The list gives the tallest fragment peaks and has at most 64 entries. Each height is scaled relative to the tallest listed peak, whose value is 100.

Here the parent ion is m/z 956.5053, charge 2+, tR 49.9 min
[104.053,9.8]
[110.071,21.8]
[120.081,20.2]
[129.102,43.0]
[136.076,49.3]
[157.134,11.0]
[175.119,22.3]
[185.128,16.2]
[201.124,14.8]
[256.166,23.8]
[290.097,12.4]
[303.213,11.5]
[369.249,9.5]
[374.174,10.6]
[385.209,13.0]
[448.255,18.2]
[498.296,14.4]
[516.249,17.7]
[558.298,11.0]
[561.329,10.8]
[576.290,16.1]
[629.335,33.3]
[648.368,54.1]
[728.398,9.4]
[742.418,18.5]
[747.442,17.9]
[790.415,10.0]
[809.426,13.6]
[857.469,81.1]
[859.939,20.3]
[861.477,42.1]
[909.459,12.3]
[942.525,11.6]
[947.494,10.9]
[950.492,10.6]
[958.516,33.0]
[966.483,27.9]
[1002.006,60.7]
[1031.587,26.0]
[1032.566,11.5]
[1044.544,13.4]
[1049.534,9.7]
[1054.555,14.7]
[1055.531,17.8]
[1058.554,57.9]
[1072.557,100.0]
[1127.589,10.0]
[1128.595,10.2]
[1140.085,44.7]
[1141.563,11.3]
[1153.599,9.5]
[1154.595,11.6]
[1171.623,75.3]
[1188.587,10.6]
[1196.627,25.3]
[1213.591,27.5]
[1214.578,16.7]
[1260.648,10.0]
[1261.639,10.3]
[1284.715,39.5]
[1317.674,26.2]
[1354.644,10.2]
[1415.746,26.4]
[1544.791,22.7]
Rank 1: unidentified
Observed mass: 1910.996 Da

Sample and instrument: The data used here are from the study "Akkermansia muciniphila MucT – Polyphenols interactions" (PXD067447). Organism: Akkermansia muciniphila ATCC BAA-835. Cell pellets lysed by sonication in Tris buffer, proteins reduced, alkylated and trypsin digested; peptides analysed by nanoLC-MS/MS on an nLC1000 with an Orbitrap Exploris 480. Experimental condition: strain: MucT (ATCC BAA-835); material: cells; medium: basal medium; treatment: vehicle control; time: 12 h. Digestion of the proteins employed trypsin. The measurements used Orbitrap Exploris 480 as the mass spectrometer and HCD for fragmentation.